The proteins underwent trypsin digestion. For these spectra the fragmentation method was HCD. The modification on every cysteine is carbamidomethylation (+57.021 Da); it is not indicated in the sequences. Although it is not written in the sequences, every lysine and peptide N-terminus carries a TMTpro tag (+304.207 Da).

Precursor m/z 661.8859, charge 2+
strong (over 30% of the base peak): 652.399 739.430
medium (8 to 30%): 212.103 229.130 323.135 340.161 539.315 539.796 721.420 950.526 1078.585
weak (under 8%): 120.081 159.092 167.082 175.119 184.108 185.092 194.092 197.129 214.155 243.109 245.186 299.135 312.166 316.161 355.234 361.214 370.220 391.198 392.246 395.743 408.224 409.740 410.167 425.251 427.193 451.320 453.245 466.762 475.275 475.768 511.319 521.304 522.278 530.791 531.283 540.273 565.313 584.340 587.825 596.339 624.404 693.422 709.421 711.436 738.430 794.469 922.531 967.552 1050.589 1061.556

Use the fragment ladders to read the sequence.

Precursor at m/z 661.8859 and 2+, hence neutral mass 1321.757 Da.

b fragments, read from the N-terminus, starting with one proton (1.007):
b1 392.246: +391.239 = S with the terminal +304.21
b2 539.315: +147.069 = F
b3 652.399: +113.084 = L/I
b4 739.430: +87.031 = S
b6 950.526: +211.096 = a mass that would fit N + P
b7 1078.585: +128.059 = Q
MH+ minus water minus the last b ion: 226.17 = a gap consistent with L/I + L/I

From these steps alone: SFLS{211.096}Q{226.17}. Leu and Ile weigh the same, so both are written L.

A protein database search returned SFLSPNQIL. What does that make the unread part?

211.096 Da is PN, whose residues add up to 211.096.
226.17 Da is IL, whose residues add up to 226.168.
The peptide's calculated mass is 1321.757 Da.

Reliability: secure
Peak labels: 245.186 (y2+), 584.340 (y5+), 392.246 (b1+), 539.315 (b2+), 652.399 (b3+), 739.430 (b4+), 950.526 (b6+), 1078.585 (b7+), 355.234 (y3-H2O+), 521.304 (b2-H2O+), 721.420 (b4-H2O+), 1061.556 (b7-NH3+), 511.319 (a2+), 624.404 (a3+), 711.436 (a4+), 922.531 (a6+), 1050.589 (a7+), 167.082 (internal SP-H2O), 184.108 (internal PN-CO), 185.092 (internal SP), 212.103 (internal PN), 243.109 (internal NQ), 299.135 (internal SPN), 340.161 (internal PNQ), 427.193 (internal SPNQ), 453.245 (internal PNQI), 120.081 (imm(F))